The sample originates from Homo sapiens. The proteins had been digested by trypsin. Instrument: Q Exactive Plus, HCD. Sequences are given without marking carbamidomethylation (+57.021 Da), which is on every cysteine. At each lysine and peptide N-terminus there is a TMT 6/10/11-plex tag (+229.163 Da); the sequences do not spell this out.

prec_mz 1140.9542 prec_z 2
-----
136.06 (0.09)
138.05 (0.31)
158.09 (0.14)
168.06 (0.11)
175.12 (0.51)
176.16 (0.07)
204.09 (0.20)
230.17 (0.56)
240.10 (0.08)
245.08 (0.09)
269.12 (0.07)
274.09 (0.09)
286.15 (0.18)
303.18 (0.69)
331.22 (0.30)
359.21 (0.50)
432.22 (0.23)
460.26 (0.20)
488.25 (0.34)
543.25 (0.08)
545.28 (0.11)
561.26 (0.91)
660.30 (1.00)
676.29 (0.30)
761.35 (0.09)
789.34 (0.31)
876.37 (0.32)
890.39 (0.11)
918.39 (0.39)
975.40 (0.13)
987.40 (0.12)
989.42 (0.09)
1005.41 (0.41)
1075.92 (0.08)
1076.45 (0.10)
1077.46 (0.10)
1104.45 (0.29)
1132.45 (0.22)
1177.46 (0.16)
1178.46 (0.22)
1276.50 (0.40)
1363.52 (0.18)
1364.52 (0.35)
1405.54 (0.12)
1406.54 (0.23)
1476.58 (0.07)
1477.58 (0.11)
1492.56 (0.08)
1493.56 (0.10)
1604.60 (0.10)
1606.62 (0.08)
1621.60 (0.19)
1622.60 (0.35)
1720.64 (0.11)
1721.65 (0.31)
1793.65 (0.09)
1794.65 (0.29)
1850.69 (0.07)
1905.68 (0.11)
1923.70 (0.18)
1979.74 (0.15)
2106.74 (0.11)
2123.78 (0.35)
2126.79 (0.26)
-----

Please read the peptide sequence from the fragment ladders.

Since the precursor at m/z 1140.9542 has charge 2+, its neutral mass is 2279.894 Da.

Reading the y ions from the C-terminus, with water plus a proton (19.018) as the start:
y1 175.12: +156.10 = R
y2 303.18: +128.06 = Q
y3 432.22: +129.04 = E
y4 561.26: +129.04 = E
y5 676.29: +115.03 = D
y7 876.37: +200.08 = tentatively A + E, order unknown
y8 1005.41: +129.04 = E
y10 1177.46: +172.05 = tentatively D + G, order unknown
y ion 1363.52: +186.06 = tentatively W, or A + D, or E + G, order unknown
y ion 1492.56: +129.04 = E
y ion 1621.60: +129.04 = E
y ion 1793.65: +172.05 = tentatively D + G, order unknown
The whole peptide (MH+) lies 487.25 above the last y ion, matching perhaps E + E, after taking off the terminal +229.16

The b series is read from the N-terminus and starts from a proton (1.007):
b1 359.21: +358.20 = E with the terminal +229.16
b2 488.25: +129.04 = E
b3 545.28: +57.03 = G
b4 660.30: +115.02 = D
b5 789.34: +129.04 = E
b6 918.39: +129.05 = E
b7 975.40: +57.01 = G
b8 1104.45: +129.05 = E
b10 1276.50: +172.05 = tentatively D + G, order unknown
b11 1405.54: +129.04 = E
b12 1476.58: +71.04 = A
b14 1720.64: +244.06 = tentatively D + E, order unknown

From b 1476.58, y 676.29 and the neutral mass: 129.04 = E

The steps fix EEGDEEGE{172.05}EAEDEEQR, where a mass stands for residues that they leave open.

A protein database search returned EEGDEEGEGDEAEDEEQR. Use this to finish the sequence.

172.05 Da is GD, whose residues add up to 172.048.
Peptide mass: 2279.899 Da (calculated).

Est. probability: 99%
Ions assigned: 175.12 -> y1 +R; 303.18 -> y2 +Q; 432.22 -> y3 +E; 561.26 -> y4 +E; 676.29 -> y5 +D; 876.37 -> y7 +AE; 1005.41 -> y8 +E; 1177.46 -> y10 +GD; 1363.52 -> y12 +GE; 1492.56 -> y13 +E; 1621.60 -> y14 +E; 1793.65 -> y16 +GD; 359.21 -> b1 +E; 488.25 -> b2 +E; 545.28 -> b3 +G; 660.30 -> b4 +D; 789.34 -> b5 +E; 918.39 -> b6 +E; 975.40 -> b7 +G; 1104.45 -> b8 +E; 1276.50 -> b10 +GD; 1405.54 -> b11 +E; 1476.58 -> b12 +A; 1720.64 -> b14 +ED; 158.09 -> y1-NH3; 286.15 -> y2-NH3; 543.25 -> y4-H2O; 987.40 -> y8-H2O; 1905.68 -> y17-NH3; 331.22 -> a1; 460.26 -> a2; 761.35 -> a5; 890.39 -> a6; 1076.45 -> a8; 1132.45 -> precursor-NH3^2; 245.08 -> internal-DE; 230.17 -> cleaved tag; 1077.46 -> a8 isotope; 1178.46 -> y10 isotope; 1477.58 -> b12 isotope; 1493.56 -> y13 isotope; 1622.60 -> y14 isotope